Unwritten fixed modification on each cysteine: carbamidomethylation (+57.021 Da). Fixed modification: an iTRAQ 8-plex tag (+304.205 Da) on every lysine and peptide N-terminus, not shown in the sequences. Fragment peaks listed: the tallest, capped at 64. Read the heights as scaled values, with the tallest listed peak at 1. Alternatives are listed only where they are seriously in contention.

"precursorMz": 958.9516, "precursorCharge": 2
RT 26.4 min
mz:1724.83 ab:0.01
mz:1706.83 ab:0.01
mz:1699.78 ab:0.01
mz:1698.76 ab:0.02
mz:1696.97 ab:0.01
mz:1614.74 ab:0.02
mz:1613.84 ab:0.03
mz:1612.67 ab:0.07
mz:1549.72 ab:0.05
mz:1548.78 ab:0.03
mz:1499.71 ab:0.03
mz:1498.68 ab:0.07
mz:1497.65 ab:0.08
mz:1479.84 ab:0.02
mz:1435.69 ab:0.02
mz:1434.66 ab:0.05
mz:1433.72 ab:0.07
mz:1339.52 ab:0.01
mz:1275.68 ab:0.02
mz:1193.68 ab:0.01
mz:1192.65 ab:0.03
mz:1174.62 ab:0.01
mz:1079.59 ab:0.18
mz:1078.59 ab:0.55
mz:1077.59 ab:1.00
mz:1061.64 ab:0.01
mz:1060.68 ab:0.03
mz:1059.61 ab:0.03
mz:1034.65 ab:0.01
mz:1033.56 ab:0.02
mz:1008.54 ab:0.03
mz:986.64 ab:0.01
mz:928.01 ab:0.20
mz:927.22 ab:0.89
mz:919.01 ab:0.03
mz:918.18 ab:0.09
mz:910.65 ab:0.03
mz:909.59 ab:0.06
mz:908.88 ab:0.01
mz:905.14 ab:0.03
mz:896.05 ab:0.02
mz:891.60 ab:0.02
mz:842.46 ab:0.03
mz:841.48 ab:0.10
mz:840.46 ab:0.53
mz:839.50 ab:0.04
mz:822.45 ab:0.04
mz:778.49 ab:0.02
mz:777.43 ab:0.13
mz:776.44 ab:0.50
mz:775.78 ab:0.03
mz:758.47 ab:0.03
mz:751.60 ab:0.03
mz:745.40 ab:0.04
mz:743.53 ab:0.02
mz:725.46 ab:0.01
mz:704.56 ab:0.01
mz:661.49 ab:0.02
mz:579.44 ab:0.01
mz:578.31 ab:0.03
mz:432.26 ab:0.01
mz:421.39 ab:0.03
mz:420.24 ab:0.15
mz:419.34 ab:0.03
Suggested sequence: DGTM[+15.9949]DPAGTCTTLTR (90%)
Chemical formula: C69[13C]7H129N22[15N]O30S2
Matched intensity: 48%
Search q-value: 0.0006
Protein: Sarcosine dehydrogenase, mitochondrial (Sardh, Q64380)
Position in protein: 209-223
Residues whose order the peaks leave open: G2-T3, P6-A7, G8-R15
Annotation:
1077.59	y10
1192.65	y11
1497.65	y14
420.24	b1
578.31	b3
840.46	b5
1008.54	b7
1059.61	y10-H2O
1060.68	y10-NH3
1174.62	y11-H2O
822.45	b5-H2O
1724.83	b14-H2O
421.39	b1 isotope
579.44	b3 isotope
841.48	b5 isotope
1061.64	y10-NH3 isotope
1078.59	y10 isotope
1193.68	y11 isotope
1498.68	y14 isotope

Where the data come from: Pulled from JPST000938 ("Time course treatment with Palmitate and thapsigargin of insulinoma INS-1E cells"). In terms of species, the sample is from Rattus rattus. Sample conditions: material: INS-1E insulinoma cells; strain: INS-1E. Digest: trypsin. Instrument: LTQ Orbitrap Velos (fragmentation by CID). Fragment masses are of low resolution, good to about 0.5 m/z.